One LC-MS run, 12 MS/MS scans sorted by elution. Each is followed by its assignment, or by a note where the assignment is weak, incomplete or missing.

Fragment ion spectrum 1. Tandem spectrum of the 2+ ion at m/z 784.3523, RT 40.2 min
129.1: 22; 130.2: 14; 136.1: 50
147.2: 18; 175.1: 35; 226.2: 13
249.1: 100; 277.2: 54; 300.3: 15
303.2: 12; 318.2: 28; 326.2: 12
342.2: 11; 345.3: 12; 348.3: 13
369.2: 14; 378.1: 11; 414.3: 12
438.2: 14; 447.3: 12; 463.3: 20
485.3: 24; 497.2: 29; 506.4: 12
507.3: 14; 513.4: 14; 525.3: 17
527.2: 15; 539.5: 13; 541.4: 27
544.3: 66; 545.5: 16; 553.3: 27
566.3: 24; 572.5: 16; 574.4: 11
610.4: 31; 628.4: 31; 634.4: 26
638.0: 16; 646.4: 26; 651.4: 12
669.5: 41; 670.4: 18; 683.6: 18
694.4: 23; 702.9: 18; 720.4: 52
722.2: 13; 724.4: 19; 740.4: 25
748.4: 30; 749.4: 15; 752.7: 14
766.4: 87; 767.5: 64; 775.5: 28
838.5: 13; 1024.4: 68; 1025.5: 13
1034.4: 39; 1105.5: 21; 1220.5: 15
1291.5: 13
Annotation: 249.1 = a(2); 1024.4 = b(9); 544.3 = y(5); 277.2 = b(2); 1034.4 = y(9); 318.2 = y(3); 775.5 = parent-H2O++; 553.3 = y(10)++; 646.4 = y(12)++; 129.1 = y(1)-H2O; 1105.5 = y(10); 463.3 = b(4); 147.2 = y(1); 702.9 = y(13)++; 545.5 = y(5) M+1; 300.3 = y(3)-H2O; 1220.5 = y(11); 1291.5 = y(12); 1025.5 = b(9) M+1; 348.3 = b(3); 447.3 = y(4)
First choice: YLADAPQQDPEGNK and a sodium ion in place of a proton (+21.982 Da), position not fixed by the fragments
Probability: 90%
Not ruled out: -

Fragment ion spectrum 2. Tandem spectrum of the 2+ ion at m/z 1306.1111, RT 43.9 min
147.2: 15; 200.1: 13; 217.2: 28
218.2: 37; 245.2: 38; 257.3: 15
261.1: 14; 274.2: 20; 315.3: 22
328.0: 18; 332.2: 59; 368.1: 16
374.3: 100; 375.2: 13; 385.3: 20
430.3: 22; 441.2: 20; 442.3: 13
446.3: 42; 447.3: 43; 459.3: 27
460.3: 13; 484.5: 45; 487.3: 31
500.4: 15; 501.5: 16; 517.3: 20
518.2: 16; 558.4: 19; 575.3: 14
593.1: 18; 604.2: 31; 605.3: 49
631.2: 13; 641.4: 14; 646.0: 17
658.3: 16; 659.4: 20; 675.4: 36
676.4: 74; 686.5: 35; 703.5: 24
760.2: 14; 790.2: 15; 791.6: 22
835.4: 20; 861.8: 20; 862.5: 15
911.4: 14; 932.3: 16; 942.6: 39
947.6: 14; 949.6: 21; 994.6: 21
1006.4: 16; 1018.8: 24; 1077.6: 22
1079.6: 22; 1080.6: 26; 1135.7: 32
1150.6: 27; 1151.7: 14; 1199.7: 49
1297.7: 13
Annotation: 374.3 = b(3); 676.4 = y(7); 332.2 = y(3); 605.3 = y(6); 447.3 = y(4); 942.6 = b(8); 245.2 = b(2); 218.2 = y(2); 686.5 = b(6); 487.3 = b(4); 217.2 = a(2); 459.3 = a(4); 1150.6 = b(10); 1079.6 = b(9); 430.3 = y(4)-NH3; 791.6 = y(8); 1077.6 = y(12); 315.3 = y(3)-NH3; 949.6 = y(10); 558.4 = b(5); 1006.4 = y(11); 147.2 = y(1); 500.4 = y(5)-H2O; 1151.7 = b(10) M+1; 375.2 = b(3) M+1
First choice: LMEIAQQQHAQQQAGSADASAN(+0.98)NAK
Probability: 65%
Not ruled out: LMEIAQQQHAQQQAGSADASANN(+0.98)AK (30%)
The peaks do not settle the modification site.

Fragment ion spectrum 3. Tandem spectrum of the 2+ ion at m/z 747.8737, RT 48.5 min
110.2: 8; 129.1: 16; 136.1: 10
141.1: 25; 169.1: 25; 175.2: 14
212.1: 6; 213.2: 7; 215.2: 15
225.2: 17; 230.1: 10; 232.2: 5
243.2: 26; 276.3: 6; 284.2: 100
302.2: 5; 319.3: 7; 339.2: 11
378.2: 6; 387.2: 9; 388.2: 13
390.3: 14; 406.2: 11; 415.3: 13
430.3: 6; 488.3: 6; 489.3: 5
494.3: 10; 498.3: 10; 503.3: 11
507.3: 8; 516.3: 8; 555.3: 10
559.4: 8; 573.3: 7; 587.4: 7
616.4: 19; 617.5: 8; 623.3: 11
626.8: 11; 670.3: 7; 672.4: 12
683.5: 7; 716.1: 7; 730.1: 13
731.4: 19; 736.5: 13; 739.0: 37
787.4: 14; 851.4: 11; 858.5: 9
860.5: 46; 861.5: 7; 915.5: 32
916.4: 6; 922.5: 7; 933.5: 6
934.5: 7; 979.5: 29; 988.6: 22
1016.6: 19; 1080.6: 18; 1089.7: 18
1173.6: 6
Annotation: 860.5 = y(8); 739.0 = parent-H2O++; 243.2 = b(2); 988.6 = y(9); 616.4 = y(6); 731.4 = y(7); 1089.7 = y(10); 225.2 = b(2)-H2O; 215.2 = a(2) or y(2)-NH3; 390.3 = y(4); 175.2 = y(1); 736.5 = a(6); 388.2 = b(3)-H2O; 503.3 = y(5); 851.4 = a(7); 406.2 = b(3); 626.8 = y(11)++; 136.1 = imm. Y; 617.5 = y(6) M+1; 507.3 = b(4); 319.3 = y(3); 378.2 = a(3); 302.2 = y(3)-NH3; 232.2 = y(2)
First choice: (+26.02)-ESYTKEDLLASGR
Probability: 85%
Not ruled out: -

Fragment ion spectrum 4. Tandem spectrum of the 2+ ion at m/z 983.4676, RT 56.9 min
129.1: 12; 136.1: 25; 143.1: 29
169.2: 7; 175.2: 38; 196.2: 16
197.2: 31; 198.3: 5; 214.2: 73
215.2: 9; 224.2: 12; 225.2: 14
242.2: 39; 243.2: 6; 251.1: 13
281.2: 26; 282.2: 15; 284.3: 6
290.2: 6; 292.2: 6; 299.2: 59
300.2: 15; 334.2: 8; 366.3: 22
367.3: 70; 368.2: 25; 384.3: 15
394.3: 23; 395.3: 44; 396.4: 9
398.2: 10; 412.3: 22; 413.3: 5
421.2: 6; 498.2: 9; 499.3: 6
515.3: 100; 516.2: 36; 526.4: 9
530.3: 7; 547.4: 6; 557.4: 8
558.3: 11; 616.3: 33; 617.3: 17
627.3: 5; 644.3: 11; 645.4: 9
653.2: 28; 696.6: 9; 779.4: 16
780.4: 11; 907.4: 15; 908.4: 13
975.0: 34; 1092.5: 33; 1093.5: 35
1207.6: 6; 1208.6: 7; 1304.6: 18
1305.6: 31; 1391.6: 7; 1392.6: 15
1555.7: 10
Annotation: 515.3 = y(4); 214.2 = a(2); 299.2 = b(3); 395.3 = b(4)-NH3; 242.2 = b(2); 175.2 = y(1); 516.2 = y(4) M+1; 1092.5 = y(9); 616.3 = y(5); 653.2 = y(11)++; 281.2 = b(3)-H2O; 136.1 = imm. Y; 394.3 = b(4)-H2O; 412.3 = b(4); 1304.6 = y(11); 617.3 = y(5) M+1; 779.4 = y(6); 907.4 = y(7); 384.3 = a(4); 225.2 = b(2)-NH3; 224.2 = b(2)-H2O; 644.3 = b(6)-H2O; 558.3 = b(5)-NH3; 498.2 = y(4)-NH3; 396.4 = b(4)-NH3 M+1; 696.6 = y(12)++; 557.4 = b(5)-H2O; 1391.6 = y(12); 290.2 = y(2); 547.4 = a(5); 1207.6 = y(10); 413.3 = b(4) M+1
First choice: QIGIYSPN(+0.98)GQQYTPQDR
Probability: 80%
Not ruled out: QIGIYSPNGQ(+0.98)QYTPQDR (10%)
The peaks do not settle the modification site.

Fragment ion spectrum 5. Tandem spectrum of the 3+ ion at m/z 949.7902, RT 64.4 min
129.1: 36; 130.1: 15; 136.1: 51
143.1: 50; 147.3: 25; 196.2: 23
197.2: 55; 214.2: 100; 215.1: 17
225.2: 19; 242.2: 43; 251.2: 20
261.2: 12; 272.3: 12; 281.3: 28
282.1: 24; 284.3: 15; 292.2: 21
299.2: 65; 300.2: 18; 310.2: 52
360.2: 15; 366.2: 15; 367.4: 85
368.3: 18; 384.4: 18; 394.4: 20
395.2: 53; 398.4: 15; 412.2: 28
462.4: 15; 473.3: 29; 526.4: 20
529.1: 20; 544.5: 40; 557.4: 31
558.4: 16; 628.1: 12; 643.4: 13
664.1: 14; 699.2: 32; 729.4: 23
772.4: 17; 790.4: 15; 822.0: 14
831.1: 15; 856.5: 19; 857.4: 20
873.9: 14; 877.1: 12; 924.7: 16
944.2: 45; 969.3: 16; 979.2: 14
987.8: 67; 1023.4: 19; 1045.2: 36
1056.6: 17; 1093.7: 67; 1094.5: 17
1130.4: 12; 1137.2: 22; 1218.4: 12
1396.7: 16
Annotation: 214.2 = a(2); 1093.7 = y(18)++; 987.8 = y(16)++; 299.2 = b(3); 310.2 = y(2); 136.1 = imm. Y; 944.2 = parent-H2O+++; 242.2 = b(2); 544.5 = y(4); 129.1 = y(1)-H2O; 1045.2 = y(17)++; 699.2 = y(11)++; 557.4 = b(5)-H2O; 473.3 = y(3); 412.2 = b(4); 281.3 = b(3)-H2O; 147.3 = y(1); 729.4 = y(18)+++; 1137.2 = y(19)++; 292.2 = y(2)-H2O; 526.4 = y(4)-H2O; 857.4 = b(8)-NH3; 529.1 = y(8)++; 225.2 = b(2)-NH3; 856.5 = b(8)-H2O; 1056.6 = y(8); 1396.7 = y(11); 831.1 = y(13)++; 822.0 = y(13)-H2O++; 643.4 = y(5)
First choice: QIGIYSPN(+0.98)GQQYTPQDREQVAYYK
Probability: 80%
Not ruled out: QIGIYSPNGQQ(+0.98)YTPQDREQVAYYK (10%); QIGIYSPNGQ(+0.98)QYTPQDREQVAYYK (5%)
The peaks do not settle the modification site.

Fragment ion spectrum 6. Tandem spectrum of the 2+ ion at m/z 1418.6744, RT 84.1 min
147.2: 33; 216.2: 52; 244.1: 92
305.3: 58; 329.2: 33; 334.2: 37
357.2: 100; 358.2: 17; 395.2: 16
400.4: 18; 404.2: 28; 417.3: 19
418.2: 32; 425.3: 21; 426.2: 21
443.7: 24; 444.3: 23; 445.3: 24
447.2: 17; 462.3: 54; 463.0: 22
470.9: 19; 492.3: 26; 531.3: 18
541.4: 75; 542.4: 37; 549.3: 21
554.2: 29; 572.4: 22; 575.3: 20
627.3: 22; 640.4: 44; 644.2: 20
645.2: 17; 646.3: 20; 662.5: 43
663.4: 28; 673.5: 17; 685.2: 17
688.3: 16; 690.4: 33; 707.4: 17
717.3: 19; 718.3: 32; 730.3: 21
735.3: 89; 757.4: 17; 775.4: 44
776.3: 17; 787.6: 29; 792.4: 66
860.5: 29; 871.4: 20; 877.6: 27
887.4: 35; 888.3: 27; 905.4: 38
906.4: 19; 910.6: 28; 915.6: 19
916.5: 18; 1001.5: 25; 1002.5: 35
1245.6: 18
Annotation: 357.2 = b(3); 244.1 = b(2); 735.3 = b(6); 541.4 = y(5); 792.4 = b(7); 305.3 = y(3); 216.2 = a(2); 640.4 = y(6); 775.4 = b(7)-NH3; 905.4 = b(8); 1002.5 = y(9); 887.4 = b(8)-H2O; 329.2 = a(3); 147.2 = y(1); 718.3 = b(6)-NH3; 554.2 = b(5)-H2O; 787.6 = y(7); 404.2 = y(4); 877.6 = a(8); 1001.5 = b(9)-NH3; 444.3 = b(4); 572.4 = b(5); 717.3 = b(6)-H2O; 915.6 = y(8); 906.4 = b(8) M+1; 1245.6 = y(12); 707.4 = a(6); 776.3 = b(7)-NH3 M+1; 358.2 = b(3) M+1
First choice: NELSQYGILPEEW(+31.99)GGESQFVHVSAK
Probability: 85%
Not ruled out: -

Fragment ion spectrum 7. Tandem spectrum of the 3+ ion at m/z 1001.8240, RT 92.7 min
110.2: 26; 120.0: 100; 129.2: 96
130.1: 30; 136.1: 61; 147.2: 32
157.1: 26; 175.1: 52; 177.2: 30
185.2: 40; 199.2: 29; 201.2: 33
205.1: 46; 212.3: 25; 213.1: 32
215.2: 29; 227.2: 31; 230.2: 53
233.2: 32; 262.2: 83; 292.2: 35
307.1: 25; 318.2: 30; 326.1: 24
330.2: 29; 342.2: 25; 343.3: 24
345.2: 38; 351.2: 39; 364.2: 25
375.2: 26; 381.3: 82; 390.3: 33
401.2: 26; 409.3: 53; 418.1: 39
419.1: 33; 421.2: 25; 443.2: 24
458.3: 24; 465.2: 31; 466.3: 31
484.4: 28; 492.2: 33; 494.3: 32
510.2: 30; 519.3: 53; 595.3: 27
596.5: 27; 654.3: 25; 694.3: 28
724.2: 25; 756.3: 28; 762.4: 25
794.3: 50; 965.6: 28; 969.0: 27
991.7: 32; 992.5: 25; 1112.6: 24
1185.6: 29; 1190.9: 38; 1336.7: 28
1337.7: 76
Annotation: 120.0 = imm. F; 129.2 = y(1)-H2O; 262.2 = b(3); 409.3 = b(4); 205.1 = b(2); 351.2 = y(3); 233.2 = y(4)++; 147.2 = y(1); 465.2 = y(4); 177.2 = a(2); 965.6 = y(9); 694.3 = y(6); 595.3 = a(6); 110.2 = imm. H; 762.4 = y(20)+++; 992.5 = y(17)++; 1112.6 = y(10)
First choice: GFGFITPEDGSK(+58.01)DVFVHFSAIQTNGFK
Probability: 25%
Not ruled out: -

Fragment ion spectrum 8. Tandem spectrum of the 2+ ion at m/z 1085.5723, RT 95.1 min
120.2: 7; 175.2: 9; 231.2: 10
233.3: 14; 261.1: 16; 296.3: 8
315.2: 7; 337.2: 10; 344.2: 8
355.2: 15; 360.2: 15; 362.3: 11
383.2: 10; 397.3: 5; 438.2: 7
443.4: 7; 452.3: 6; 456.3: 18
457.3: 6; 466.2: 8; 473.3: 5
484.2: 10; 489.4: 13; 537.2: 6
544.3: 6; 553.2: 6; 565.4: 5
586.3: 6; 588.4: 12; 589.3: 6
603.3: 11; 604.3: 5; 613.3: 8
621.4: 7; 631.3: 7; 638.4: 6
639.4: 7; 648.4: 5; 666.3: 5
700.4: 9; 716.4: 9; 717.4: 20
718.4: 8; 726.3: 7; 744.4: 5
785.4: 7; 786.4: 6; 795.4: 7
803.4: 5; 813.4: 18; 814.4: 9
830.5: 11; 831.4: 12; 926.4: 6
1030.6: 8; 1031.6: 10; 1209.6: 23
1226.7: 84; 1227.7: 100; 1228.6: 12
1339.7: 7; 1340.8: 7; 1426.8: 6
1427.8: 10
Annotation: 1226.7 = y(11); 1209.6 = y(11)-NH3; 717.4 = y(6); 813.4 = b(8)-H2O; 261.1 = b(2); 360.2 = y(3); 233.3 = a(2); 489.4 = y(4); 588.4 = y(5) or b(5); 831.4 = b(8); 830.5 = y(7); 362.3 = b(3); 814.4 = b(8)-H2O M+1; 175.2 = y(1); 716.4 = a(7); 700.4 = y(6)-NH3; 1030.6 = y(9); 344.2 = b(3)-H2O; 718.4 = y(6) M+1; 1340.8 = b(13); 1339.7 = y(12); 726.3 = b(7)-H2O; 120.2 = imm. F; 1426.8 = y(13); 926.4 = b(9)-H2O; 565.4 = y(10)++; 744.4 = b(7); 803.4 = a(8); 473.3 = b(4)-H2O
First choice: IFTED(-18.01)GVSIPVTVIEVEANR
Probability: 45%
Not ruled out: IFTE(-18.01)DGVSIPVTVIEVEANR (30%); IFT(-18.01)EDGVSIPVTVIEVEANR (10%)
The peaks do not settle the modification site.

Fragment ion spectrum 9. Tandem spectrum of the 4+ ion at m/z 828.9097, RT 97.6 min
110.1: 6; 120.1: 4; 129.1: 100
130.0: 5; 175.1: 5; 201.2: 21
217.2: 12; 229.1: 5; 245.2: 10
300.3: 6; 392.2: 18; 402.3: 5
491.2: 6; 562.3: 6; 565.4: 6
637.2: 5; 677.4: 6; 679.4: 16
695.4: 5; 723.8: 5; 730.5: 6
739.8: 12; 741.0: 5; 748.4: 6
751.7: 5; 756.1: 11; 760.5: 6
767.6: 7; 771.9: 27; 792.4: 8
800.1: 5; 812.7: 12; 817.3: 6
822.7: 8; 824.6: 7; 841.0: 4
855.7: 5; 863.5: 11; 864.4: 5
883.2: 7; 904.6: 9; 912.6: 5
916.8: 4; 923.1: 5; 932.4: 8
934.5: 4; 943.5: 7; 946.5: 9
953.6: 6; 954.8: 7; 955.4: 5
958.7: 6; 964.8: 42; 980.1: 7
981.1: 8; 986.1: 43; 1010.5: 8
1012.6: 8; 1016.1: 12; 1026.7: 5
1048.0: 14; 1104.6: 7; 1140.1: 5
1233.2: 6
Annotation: 986.1 = y(26)+++; 964.8 = b(25)-H2O+++; 201.2 = a(2); 1048.0 = y(18)++; 904.6 = y(24)+++; 1012.6 = y(17)++; 110.1 = imm. H; 565.4 = y(5); 748.4 = b(6); 1233.2 = y(22)++; 1140.1 = y(20)++; 402.3 = y(4); 229.1 = b(2); 175.1 = y(1); 120.1 = imm. F
First choice: DIKPFM(+15.99)VADALADFSRDEHLMSLKYVAGR selected as M+1
Probability: 90%
Not ruled out: -

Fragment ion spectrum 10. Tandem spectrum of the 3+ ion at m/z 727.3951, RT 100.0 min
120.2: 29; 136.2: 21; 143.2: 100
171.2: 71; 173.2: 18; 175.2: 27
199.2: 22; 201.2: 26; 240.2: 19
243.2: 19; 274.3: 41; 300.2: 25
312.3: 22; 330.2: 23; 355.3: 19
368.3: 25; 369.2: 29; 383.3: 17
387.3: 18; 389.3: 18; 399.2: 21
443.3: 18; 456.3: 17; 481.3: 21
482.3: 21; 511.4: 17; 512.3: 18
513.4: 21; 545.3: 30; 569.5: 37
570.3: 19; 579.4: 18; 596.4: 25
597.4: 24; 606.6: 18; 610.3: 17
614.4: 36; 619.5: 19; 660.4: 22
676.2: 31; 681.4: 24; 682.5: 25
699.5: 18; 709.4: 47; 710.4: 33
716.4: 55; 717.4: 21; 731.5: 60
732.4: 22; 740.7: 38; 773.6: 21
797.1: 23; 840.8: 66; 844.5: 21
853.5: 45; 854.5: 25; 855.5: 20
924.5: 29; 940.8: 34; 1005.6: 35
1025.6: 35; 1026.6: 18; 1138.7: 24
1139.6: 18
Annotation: -
First choice: not identified

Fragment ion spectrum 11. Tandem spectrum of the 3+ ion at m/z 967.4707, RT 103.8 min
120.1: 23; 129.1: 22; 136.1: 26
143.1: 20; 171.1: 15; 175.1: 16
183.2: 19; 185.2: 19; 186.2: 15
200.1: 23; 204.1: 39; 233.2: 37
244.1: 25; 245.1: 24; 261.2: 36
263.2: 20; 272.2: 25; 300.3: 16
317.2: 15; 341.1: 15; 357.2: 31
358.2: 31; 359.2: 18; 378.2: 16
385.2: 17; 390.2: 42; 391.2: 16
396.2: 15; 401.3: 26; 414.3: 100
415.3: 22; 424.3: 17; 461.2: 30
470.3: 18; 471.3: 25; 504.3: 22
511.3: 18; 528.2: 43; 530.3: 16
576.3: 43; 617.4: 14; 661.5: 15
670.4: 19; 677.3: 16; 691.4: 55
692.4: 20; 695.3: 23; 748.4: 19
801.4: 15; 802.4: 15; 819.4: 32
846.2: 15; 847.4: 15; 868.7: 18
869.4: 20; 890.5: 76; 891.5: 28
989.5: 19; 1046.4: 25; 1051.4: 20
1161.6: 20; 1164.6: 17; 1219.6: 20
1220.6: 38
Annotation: 414.3 = y(4); 890.5 = y(8); 691.4 = y(6); 528.2 = y(5); 204.1 = y(2); 819.4 = y(7); 891.5 = y(8) M+1; 136.1 = imm. Y; 272.2 = b(3); 244.1 = a(3); 120.1 = imm. F; 695.3 = b(6); 415.3 = y(4) M+1; 1051.4 = b(9); 692.4 = y(6) M+1; 1161.6 = y(11); 143.1 = a(2); 989.5 = y(9); 511.3 = y(5)-NH3; 1164.6 = b(10); 530.3 = b(5)-H2O; 677.3 = b(6)-H2O; 317.2 = y(3); 171.1 = b(2); 802.4 = y(7)-NH3; 801.4 = y(7)-H2O
First choice: GITFEFINELPYEADN(+0.98)GVAQYNPLGK
Probability: 95%
Not ruled out: -

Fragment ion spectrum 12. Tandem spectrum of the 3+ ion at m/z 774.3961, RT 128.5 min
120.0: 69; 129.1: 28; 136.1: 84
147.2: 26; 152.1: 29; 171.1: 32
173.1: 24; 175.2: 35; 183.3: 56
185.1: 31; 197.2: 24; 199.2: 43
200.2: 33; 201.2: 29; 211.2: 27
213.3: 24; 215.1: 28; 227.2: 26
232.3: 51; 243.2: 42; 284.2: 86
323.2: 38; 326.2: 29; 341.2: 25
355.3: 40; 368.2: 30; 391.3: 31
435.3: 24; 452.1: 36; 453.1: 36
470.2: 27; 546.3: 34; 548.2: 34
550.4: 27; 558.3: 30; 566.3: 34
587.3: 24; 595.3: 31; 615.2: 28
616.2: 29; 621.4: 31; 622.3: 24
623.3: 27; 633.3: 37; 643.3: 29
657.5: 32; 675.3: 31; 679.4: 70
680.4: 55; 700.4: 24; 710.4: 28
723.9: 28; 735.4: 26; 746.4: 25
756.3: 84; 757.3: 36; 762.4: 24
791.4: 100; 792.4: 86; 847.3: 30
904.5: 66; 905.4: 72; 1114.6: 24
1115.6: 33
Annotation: 284.2 = b(3); 136.1 = imm. Y; 905.4 = y(18)++; 232.3 = y(2); 199.2 = a(2); 175.2 = y(1); 675.3 = b(6); 152.1 = y(3)++; 215.1 = y(2)-NH3; 227.2 = b(2); 746.4 = y(15)++; 1114.6 = b(11)
First choice: LLGLDYPGGPMLSKMASQGTAGR selected as M+1
Probability: 45%
Not ruled out: -

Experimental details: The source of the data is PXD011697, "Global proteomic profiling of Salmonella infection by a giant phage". Recorded for this sample: organism: Salmonella enterica serovar Typhimurium; material: cells; medium: M9CA medium with glucose. The digestion used trypsin. Source instrument: Orbitrap Fusion Lumos. MS2 resolution: low (0.5 m/z tolerance).